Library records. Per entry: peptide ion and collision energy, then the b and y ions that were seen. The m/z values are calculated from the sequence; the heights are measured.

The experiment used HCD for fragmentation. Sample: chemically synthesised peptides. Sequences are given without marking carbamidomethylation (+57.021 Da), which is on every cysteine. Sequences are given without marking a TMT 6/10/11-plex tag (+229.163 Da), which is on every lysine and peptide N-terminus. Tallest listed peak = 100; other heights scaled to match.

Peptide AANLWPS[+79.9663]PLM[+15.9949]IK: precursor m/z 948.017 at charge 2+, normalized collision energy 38
301.207  19 [b1];
372.244  20 [b2];
376.276  38 [y1];
486.287  64 [b3];
489.360  19 [y2];
599.371  100 [b4];
636.395  7 [y3];
785.451  72 [b5];
846.532  13 [y5];
1110.583  1 [y7]

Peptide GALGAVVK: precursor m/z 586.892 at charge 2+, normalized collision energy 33
287.192  28 [b1];
358.229  84 [b2];
376.276  100 [y1];
471.313  73 [b3];
475.344  68 [y2];
528.334  37 [b4];
574.413  44 [y3];
599.371  74 [b5];
645.450  21 [y4];
698.440  89 [b6];
702.471  95 [y5];
797.508  52 [b7];
815.555  55 [y6];
886.592  20 [y7]

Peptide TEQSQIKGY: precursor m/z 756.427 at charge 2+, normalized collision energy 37
331.218  24 [b1];
460.260  44 [b2];
588.319  34 [b3];
596.361  74 [y3];
637.379  51 [b7(2+)];
665.890  21 [b8(2+)];
675.351  40 [b4];
709.445  33 [y4];
803.410  100 [b5];
837.503  10 [y5];
916.494  52 [b6];
924.535  33 [y6];
1052.594  20 [y7];
1181.636  19 [y8]

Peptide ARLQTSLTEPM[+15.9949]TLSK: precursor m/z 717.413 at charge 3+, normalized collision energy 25
349.729  1 [b4(2+)];
376.276  8 [y1];
412.741  2 [y5(2+)];
443.769  3 [b6(2+)];
461.267  100 [y6(2+)];
463.308  34 [y2];
500.311  6 [b7(2+)];
525.789  2 [y7(2+)];
550.835  10 [b8(2+)];
576.313  1 [y8(2+)];
576.392  13 [y3];
615.356  92 [b9(2+)];
663.883  12 [b10(2+)];
677.440  21 [y4];
737.400  17 [b11(2+)];
787.924  12 [b12(2+)];
824.475  5 [y5];
844.466  14 [b13(2+)];
921.528  38 [y6];
999.615  6 [b7];
1050.570  3 [y7];
1100.662  6 [b8];
1151.618  2 [y8];
1229.705  62 [b9]